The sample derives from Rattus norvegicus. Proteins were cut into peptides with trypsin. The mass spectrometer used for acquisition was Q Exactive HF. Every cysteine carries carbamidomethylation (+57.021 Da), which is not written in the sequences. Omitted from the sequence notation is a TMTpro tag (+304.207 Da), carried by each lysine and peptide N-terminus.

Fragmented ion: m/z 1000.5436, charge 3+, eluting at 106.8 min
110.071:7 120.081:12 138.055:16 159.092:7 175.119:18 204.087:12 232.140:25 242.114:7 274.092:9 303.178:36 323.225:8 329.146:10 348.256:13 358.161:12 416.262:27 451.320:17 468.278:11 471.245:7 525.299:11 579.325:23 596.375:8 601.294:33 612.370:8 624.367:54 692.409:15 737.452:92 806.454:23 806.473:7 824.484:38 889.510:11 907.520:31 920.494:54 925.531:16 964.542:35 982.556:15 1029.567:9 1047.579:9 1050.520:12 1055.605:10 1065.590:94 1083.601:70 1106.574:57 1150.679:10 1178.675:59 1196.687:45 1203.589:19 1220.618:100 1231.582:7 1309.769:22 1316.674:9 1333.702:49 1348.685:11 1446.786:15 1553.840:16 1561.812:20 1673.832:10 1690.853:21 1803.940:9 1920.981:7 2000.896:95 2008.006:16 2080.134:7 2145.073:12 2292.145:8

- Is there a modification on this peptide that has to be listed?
  None to report.

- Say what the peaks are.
  159.09 = imm W, 175.12 = y1, 232.14 = y2, 303.18 = y3, 358.16 = int(IED), 416.26 = y4, 468.28 = b1, 471.25 = int(LIED), 525.30 = b2, 579.33 = y5, 596.38 = a3, 624.37 = b3, 692.41 = y6, 737.45 = b4, 806.45 = y7, 806.47 = b5-H2O, 824.48 = b5, 907.52 = b6-H2O, 920.49 = y8, 925.53 = b6, 964.54 = b7-H2O, 982.56 = b7, 1055.61 = a8, 1065.59 = b8-H2O, 1083.60 = b8, 1106.57 = y9, 1178.68 = b9-H2O, 1196.69 = b9, 1203.59 = y10-NH3, 1220.62 = y10, 1309.77 = b10, 1316.67 = y11-NH3, 1333.70 = y11, 1446.79 = y12, 1553.84 = b12, 1561.81 = y13, 1673.83 = y14-NH3, 1690.85 = y14, 1803.94 = y15, 2080.13 = b16

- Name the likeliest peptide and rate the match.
  YGVISTGTLIEDLLNWNNLYIAGR (99%)

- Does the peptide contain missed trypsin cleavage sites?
  None were missed.

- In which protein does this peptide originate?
  Phosphatidate cytidylyltransferase, mitochondrial (Tamm41, D3ZKT0), residues 110 to 133.

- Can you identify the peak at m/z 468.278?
  Ion: b1. m/z: 468.278. Corresponds to the first residue (Y), charge 1+.

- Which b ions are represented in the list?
  b1, b2, b3, b4, b5, b6, b7, b8, b9, b10, b12 and b16.